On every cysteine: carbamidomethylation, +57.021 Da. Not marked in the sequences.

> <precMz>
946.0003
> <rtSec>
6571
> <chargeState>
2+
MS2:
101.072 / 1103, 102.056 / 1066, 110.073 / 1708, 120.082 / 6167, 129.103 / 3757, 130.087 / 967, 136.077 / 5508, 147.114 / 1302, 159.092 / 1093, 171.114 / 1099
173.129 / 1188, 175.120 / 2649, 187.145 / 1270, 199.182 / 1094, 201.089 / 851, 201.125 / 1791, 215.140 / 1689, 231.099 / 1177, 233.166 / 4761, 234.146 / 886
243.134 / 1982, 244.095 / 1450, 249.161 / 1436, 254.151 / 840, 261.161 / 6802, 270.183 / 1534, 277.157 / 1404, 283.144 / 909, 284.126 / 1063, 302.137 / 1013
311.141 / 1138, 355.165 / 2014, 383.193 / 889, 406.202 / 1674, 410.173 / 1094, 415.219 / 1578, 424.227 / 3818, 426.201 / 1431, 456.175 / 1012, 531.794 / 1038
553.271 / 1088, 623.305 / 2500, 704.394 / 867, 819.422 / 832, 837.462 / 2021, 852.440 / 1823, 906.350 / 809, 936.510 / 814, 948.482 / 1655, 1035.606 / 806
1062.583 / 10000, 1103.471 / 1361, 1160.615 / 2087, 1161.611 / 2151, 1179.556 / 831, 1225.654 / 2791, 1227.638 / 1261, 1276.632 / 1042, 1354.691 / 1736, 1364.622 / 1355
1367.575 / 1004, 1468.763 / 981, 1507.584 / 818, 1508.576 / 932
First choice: IFYLEYPITKPGMYR
Estimated confidence: confident
Chemical formula: C92H135N19O22S; Cleavages seen: 8 of 14; Protein match: Pom152p (POM152, A0A1D8PG44); Position in protein: 256-270; Taxon: Candida albicans; Neutral mass: 1889.986 Da; Order not fixed by the main ion series: I1-F2, P7-I8, T9-K10, P11-Y14
What each peak is: 102.056 (E immonium), 120.082 (F immonium), 136.077 (Y immonium), 175.120 (y_1), 187.145 (int IT-CO), 215.140 (int IT), 233.166 (a_2), 243.134 (int LE), 249.161 (int YL-CO), 261.161 (b_2), 277.157 (int YL), 283.144 (int FY-CO), 311.141 (int FY), 406.202 (int YLE), 424.227 (b_3), 531.794 (y_9^2+), 553.271 (int FYLE), 623.305 (y_5), 852.440 (y_7), 1062.583 (y_9), 1225.654 (y_10), 1354.691 (y_11)

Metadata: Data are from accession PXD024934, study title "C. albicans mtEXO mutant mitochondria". The sample is from Candida albicans. Proteolytic enzyme: trypsin. MS/MS on LTQ Orbitrap Elite, fragmentation by HCD.